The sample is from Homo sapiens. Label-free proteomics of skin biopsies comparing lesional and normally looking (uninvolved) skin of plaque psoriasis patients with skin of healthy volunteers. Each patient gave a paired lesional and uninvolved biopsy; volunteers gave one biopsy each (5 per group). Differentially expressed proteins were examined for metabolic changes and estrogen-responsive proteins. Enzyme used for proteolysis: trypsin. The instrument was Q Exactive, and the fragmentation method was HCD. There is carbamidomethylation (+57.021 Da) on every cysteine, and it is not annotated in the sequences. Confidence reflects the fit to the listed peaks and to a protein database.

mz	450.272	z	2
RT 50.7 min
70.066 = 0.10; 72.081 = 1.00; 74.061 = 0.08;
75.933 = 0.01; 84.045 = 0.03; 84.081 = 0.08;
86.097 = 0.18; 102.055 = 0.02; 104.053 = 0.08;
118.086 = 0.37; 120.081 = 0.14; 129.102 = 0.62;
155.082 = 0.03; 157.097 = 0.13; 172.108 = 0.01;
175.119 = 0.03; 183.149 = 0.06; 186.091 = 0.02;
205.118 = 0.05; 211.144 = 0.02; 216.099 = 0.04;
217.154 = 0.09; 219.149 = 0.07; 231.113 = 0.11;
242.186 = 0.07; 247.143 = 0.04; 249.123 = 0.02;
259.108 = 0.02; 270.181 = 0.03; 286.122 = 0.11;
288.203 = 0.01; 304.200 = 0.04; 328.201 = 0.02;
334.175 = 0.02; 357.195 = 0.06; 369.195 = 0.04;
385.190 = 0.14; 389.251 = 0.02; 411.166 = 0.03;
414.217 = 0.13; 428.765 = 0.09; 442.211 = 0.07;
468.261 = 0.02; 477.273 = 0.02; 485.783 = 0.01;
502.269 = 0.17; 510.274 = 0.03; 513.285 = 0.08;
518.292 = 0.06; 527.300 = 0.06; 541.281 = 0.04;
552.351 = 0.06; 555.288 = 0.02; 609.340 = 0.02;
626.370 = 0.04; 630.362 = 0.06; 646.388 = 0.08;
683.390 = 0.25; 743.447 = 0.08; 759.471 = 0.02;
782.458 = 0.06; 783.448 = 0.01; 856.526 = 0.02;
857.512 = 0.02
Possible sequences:
1. KPMPTKVV (90%)
Share of listed intensity explained: 39% | Cleavages seen: 3 of 7 | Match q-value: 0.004 | From protein: MAM domain-containing protein 2 (MAMDC2, Q7Z304) | Protein positions: 463-470 | Observed mass: 898.529 Da | Peptide ends: one end was not made by the enzyme | Residues the ladder does not order: K1-M3, P4-K6
Assigned peaks:
70.066 = 0.10 (immonium P); 72.081 = 1.00 (immonium V); 74.061 = 0.08 (immonium T);
75.933 = 0.01 (?); 84.045 = 0.03 (?); 84.081 = 0.08 (immonium K-NH3);
86.097 = 0.18 (?); 102.055 = 0.02 (?); 104.053 = 0.08 (immonium M);
118.086 = 0.37 (y1); 120.081 = 0.14 (?); 129.102 = 0.62 (?);
155.082 = 0.03 (?); 157.097 = 0.13 (?); 172.108 = 0.01 (?);
175.119 = 0.03 (?); 183.149 = 0.06 (?); 186.091 = 0.02 (?);
205.118 = 0.05 (?); 211.144 = 0.02 (?); 216.099 = 0.04 (?);
217.154 = 0.09 (y2); 219.149 = 0.07 (?); 231.113 = 0.11 (?);
242.186 = 0.07 (?); 247.143 = 0.04 (?); 249.123 = 0.02 (?);
259.108 = 0.02 (?); 270.181 = 0.03 (?); 286.122 = 0.11 (?);
288.203 = 0.01 (?); 304.200 = 0.04 (?); 328.201 = 0.02 (?);
334.175 = 0.02 (?); 357.195 = 0.06 (b3); 369.195 = 0.04 (?);
385.190 = 0.14 (?); 389.251 = 0.02 (?); 411.166 = 0.03 (?);
414.217 = 0.13 (?); 428.765 = 0.09 (?); 442.211 = 0.07 (?);
468.261 = 0.02 (?); 477.273 = 0.02 (?); 485.783 = 0.01 (?);
502.269 = 0.17 (?); 510.274 = 0.03 (?); 513.285 = 0.08 (?);
518.292 = 0.06 (?); 527.300 = 0.06 (?); 541.281 = 0.04 (?);
552.351 = 0.06 (?); 555.288 = 0.02 (?); 609.340 = 0.02 (?);
626.370 = 0.04 (?); 630.362 = 0.06 (?); 646.388 = 0.08 (?);
683.390 = 0.25 (b6); 743.447 = 0.08 (?); 759.471 = 0.02 (?);
782.458 = 0.06 (b7); 783.448 = 0.01 (?); 856.526 = 0.02 (?);
857.512 = 0.02 (?)